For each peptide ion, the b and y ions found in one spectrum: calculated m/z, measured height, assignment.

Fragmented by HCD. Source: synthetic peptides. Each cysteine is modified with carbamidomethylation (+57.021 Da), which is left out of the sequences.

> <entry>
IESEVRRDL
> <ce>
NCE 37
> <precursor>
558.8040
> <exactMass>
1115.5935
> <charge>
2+
# Mass	I(rel)	assignment
243.134	100	b2
329.703	60	y5²⁺
403.230	20	y3
435.743	50	b7²⁺
437.741	120	y7²⁺
493.257	120	b8²⁺
502.262	1000	y8²⁺
714.378	10	b6
1003.517	20	y8
END

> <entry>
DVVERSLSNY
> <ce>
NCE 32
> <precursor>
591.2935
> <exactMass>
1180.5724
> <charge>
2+
# Mass	I(rel)	assignment
182.081	950	y1
215.103	550	b2
296.124	120	y2
314.171	60	b3
383.156	50	y3
443.735	50	b8²⁺
599.315	120	b5
686.347	250	b6
739.373	200	y6
799.431	310	b7
868.416	670	y7
886.463	430	b8
967.484	1000	y8
1000.506	500	b9
END

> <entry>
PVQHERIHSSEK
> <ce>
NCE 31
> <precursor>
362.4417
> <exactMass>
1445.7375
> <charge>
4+
# Mass	I(rel)	assignment
147.113	1000	y1
197.128	130	b2
276.155	190	y2
333.182	160	b8³⁺
362.193	460	b9³⁺
363.187	590	y3
374.198	250	b6²⁺
374.860	180	y9³⁺
391.204	160	b10³⁺
450.219	410	y4
450.569	210	y11³⁺
493.257	450	y8²⁺
499.270	140	b8²⁺
561.786	960	y9²⁺
587.278	170	y5
625.815	380	y10²⁺
985.506	150	y8
END

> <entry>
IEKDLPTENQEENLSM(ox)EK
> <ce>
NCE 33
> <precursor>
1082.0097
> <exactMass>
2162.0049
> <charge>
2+
# Mass	I(rel)	assignment
147.113	60	y1
243.134	140	b2
276.155	80	y2
371.229	100	b3
423.191	110	y3
486.256	1000	b4
510.223	280	y4
599.340	790	b5
623.307	70	y5
696.393	40	b6
737.350	150	y6
782.843	100	y13²⁺
797.440	40	b7
839.385	70	y14²⁺
866.392	100	y7
926.483	60	b8
960.946	240	y16²⁺
995.435	110	y8
1025.468	60	y17²⁺
1040.526	20	b9
1123.494	60	y9
1168.584	50	b10
1237.536	140	y10
1366.579	60	y11
1467.627	40	y12
1540.713	20	b13
1564.680	420	y13
1653.797	20	b14
END

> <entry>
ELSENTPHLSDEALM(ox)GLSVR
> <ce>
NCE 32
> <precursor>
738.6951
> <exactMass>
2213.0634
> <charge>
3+
# Mass	I(rel)	assignment
175.119	160	y1
243.134	220	b2
274.187	50	y2
330.166	30	b3
339.684	130	y6²⁺
361.219	260	y3
396.226	130	y7²⁺
474.303	110	y4
531.325	1000	y5
678.360	690	y6
722.367	230	y13²⁺
770.893	620	y14²⁺
791.444	240	y7
821.417	60	y15²⁺
862.482	110	y8
878.438	130	y16²⁺
942.960	90	y17²⁺
986.476	660	y18²⁺
991.524	110	y9
1043.018	30	y19²⁺
1106.551	100	y10
1193.583	350	y11
1306.667	210	y12
1423.634	50	b13
1443.726	50	y13
1540.779	90	y14
END